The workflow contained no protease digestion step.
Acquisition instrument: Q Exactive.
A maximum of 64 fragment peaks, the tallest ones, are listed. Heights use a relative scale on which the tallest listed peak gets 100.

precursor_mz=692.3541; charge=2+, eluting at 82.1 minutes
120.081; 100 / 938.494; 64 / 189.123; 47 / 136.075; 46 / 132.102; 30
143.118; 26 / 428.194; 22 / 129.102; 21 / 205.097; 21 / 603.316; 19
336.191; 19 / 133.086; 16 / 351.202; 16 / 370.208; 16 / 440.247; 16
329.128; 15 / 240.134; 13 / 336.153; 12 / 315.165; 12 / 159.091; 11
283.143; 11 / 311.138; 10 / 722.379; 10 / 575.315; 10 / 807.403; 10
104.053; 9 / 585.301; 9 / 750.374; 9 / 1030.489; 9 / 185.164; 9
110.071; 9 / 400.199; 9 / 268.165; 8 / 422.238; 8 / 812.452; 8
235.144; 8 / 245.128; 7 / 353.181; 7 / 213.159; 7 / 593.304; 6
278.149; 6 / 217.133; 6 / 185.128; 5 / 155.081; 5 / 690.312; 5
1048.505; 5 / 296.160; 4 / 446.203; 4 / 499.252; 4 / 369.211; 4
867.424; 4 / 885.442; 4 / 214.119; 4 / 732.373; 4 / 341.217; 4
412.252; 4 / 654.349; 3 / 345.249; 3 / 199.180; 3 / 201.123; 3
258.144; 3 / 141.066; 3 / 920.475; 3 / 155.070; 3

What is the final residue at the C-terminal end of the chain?
Leucine or isoleucine (L/I).

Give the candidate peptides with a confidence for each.
GTVGMPGLTAYFGL - confident

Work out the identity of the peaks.
y1 (132.102); y2 (189.123); y3 (336.191); y4 (499.252); y9 (938.494); b3 (258.144); b4 (315.165); b5 (446.203); b10 (885.442); b11 (1048.505); y9-H2O (920.475); b2-H2O (141.066); b3-H2O (240.134); b5-H2O (428.194); b11-H2O (1030.489); internal PG (155.081); internal TV (201.123); internal FG (205.097); internal PGL (268.165); internal YF-CO (283.143); internal YF (311.138); internal TAY (336.153); internal PGLT (369.211); internal PGLTA (440.247); internal PGLTAY (603.316); immonium M (104.053); immonium F (120.081); immonium Y (136.075)

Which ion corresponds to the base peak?
The signal at m/z 120.081 corresponds to immonium F, namely the immonium ion of phenylalanine.

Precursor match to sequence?
The calculated m/z comes out at 692.3525, for an error of +2.3 ppm.

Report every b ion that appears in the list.
b3, b4, b5, b10 and b11.

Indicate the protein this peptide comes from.
Prostaglandin reductase 1 (Ptgr1, Q91YR9), residues 120 to 133.